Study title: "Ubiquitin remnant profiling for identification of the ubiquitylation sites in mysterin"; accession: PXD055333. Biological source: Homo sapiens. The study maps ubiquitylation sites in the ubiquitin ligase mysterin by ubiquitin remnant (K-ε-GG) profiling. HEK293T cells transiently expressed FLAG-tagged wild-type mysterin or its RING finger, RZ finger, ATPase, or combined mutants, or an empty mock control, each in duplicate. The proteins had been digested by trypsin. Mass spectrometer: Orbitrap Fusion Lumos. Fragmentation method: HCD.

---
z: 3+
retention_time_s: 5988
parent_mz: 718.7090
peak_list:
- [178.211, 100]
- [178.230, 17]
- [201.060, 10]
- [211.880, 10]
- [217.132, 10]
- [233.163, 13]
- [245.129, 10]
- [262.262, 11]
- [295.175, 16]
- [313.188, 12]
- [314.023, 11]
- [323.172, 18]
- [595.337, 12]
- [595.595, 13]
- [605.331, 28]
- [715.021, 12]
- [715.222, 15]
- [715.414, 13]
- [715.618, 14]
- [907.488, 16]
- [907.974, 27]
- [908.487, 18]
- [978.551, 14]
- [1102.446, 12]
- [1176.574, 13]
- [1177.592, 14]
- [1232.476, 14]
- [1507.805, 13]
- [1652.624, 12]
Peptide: GPSVPFSIFDEFLLSEK(gg)K - toss-up; or GPSVPFSIFDEFLLSEKK(gg) - long shot
What each peak is, assuming the first: b4-H2O (323.172), y4 (605.331), y14^2 (907.488), y7 (978.551), b11 (1176.574)